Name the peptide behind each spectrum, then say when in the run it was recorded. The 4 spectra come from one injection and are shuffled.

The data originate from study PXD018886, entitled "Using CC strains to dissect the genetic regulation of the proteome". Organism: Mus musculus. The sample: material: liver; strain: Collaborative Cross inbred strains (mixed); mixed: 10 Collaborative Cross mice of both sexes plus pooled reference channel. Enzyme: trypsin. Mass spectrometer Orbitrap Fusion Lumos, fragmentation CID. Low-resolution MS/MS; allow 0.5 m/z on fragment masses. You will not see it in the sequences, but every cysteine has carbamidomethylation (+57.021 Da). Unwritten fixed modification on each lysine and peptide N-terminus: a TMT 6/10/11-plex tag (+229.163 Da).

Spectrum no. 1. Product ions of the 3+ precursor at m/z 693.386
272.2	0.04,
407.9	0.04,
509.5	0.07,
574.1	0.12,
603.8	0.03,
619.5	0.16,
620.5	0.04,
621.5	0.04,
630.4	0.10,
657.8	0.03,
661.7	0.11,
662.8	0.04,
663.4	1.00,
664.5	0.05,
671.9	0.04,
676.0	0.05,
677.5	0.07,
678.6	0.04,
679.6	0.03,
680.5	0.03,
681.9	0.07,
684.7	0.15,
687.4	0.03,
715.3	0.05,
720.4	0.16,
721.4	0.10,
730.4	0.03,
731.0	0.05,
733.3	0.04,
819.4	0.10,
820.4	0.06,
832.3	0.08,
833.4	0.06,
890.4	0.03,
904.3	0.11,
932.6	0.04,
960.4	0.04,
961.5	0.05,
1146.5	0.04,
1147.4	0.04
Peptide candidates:
#1 ELSSSVQGELVTPLHPR - near certain
Ion assignments: 272.2 y2 | 619.5 y5 | 720.4 y6 | 819.4 y7 | 932.6 y8 | 733.3 b5 | 832.3 b6 | 960.4 b7 | 1146.5 b9 | 630.4 b10++ | 730.4 b12++ | 904.3 b15++ | 715.3 b5-H2O | 574.1 b9++ or y16+++ | 620.5 y5 M+1 | 721.4 y6 M+1 | 820.4 y7 M+1
Elution time: 54.0 minutes

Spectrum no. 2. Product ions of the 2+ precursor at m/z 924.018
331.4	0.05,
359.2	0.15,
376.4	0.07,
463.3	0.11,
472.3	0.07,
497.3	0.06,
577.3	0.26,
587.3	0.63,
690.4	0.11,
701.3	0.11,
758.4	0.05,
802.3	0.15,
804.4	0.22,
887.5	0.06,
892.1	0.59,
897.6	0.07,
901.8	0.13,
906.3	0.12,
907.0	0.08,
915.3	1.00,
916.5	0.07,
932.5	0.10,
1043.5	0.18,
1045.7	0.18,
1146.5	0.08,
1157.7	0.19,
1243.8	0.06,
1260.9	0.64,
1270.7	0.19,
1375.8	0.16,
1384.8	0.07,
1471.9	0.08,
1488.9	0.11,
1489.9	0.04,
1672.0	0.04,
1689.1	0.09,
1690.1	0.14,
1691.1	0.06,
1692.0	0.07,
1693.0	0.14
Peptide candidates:
#1 EIDNTLQNINSK - near certain
Ion assignments: 376.4 y1 | 463.3 y2 | 577.3 y3 | 690.4 y4 | 804.4 y5 | 932.5 y6 | 1045.7 y7 | 1146.5 y8 | 1260.9 y9 | 1375.8 y10 | 1488.9 y11 | 359.2 b1 | 472.3 b2 | 587.3 b3 | 701.3 b4 | 802.3 b5 | 1043.5 b7 | 1157.7 b8 | 1270.7 b9 | 1384.8 b10 | 1243.8 y9-NH3 | 897.6 b6-H2O | 331.4 a1 | 887.5 a6 | 915.3 prec-H2O++ | 1489.9 y11 M+1
Elution time: 36.8 minutes

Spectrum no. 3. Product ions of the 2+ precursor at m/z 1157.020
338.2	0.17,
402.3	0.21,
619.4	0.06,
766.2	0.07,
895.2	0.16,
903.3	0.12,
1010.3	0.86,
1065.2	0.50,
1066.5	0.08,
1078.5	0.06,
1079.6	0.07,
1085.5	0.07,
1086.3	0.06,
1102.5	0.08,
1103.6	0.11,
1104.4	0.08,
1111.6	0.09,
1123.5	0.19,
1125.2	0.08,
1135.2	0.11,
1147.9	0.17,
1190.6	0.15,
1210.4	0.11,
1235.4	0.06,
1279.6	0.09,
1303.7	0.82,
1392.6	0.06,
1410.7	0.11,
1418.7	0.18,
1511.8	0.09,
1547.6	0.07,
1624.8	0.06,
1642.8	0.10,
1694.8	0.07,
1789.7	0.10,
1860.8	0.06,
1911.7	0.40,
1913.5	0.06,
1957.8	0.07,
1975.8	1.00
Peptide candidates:
#1 GDGCFEDISSITMFADYR - near certain
Ion assignments: 338.2 y2 | 903.3 y7 | 1103.6 y9 | 1190.6 y10 | 1303.7 y11 | 1418.7 y12 | 1547.6 y13 | 1694.8 y14 | 1911.7 y16 | 402.3 b2 | 619.4 b4 | 766.2 b5 | 895.2 b6 | 1010.3 b7 | 1123.5 b8 | 1210.4 b9 | 1410.7 b11 | 1511.8 b12 | 1642.8 b13 | 1789.7 b14 | 1860.8 b15 | 1975.8 b16 | 1085.5 y9-H2O | 1279.6 b10-H2O | 1392.6 b11-H2O | 1624.8 b13-H2O | 1957.8 b16-H2O | 1147.9 prec-H2O++ | 1104.4 y9 M+1
Elution time: 117.0 minutes

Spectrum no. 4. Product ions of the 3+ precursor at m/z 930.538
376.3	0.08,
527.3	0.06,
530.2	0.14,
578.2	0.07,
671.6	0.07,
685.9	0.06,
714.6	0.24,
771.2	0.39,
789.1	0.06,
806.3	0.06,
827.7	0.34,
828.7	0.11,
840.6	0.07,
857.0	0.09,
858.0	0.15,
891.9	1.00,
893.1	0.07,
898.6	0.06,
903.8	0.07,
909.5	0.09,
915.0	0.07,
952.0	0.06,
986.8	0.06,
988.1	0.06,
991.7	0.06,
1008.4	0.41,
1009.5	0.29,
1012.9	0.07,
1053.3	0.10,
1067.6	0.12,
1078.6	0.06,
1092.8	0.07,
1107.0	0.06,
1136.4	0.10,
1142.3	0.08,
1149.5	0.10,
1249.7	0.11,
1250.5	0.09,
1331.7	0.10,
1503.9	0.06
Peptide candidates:
#1 KGPNVVGPYGILQPFADAMK - near certain
Ion assignments: 376.3 y1 | 578.2 y3 | 1008.4 y7 | 1136.4 y8 | 1249.7 y9 | 840.6 y13++ | 1053.3 b6 | 527.3 b6++ | 685.9 b9++ | 714.6 b10++ | 771.2 b11++ | 827.7 b12++ | 891.9 b13++ | 1142.3 b18++ | 909.5 y15-H2O++ | 1009.5 y7 M+1 | 1250.5 y9 M+1
Elution time: 131.2 minutes